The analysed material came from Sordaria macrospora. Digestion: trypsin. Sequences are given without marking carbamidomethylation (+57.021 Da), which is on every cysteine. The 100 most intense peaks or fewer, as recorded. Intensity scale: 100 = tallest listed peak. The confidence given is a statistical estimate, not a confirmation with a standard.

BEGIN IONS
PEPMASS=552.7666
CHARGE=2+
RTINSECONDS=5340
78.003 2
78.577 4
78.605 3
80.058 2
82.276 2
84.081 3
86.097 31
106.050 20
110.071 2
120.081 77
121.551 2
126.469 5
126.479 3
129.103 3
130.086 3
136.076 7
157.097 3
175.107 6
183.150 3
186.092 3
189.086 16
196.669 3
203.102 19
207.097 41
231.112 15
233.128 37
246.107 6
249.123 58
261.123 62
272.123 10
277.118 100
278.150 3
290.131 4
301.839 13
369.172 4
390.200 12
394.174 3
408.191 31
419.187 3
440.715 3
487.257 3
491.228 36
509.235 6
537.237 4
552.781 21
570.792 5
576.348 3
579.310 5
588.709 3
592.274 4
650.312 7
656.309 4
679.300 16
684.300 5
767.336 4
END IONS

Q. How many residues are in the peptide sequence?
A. 9 residues.

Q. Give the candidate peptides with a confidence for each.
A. FEIPYFTTS
Estimated probability: 0.99

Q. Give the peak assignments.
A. 86.097: Imm-L/I, 106.050: y1, 120.081: Imm-F, 136.076: Imm-Y, 175.107: int TT-CO, 189.086: y2-H2O, 203.102: int TT, 207.097: y2, 233.128: int PY-CO, 249.123: a2, 261.123: int PY, 277.118: b2, 290.131: y3-H2O, 390.200: b3, 408.191: int PYF, 487.257: b4, 509.235: int PYFT, 650.312: b5

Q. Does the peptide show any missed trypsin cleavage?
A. Count: 0.

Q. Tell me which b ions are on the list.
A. b2, b3, b4 and b5.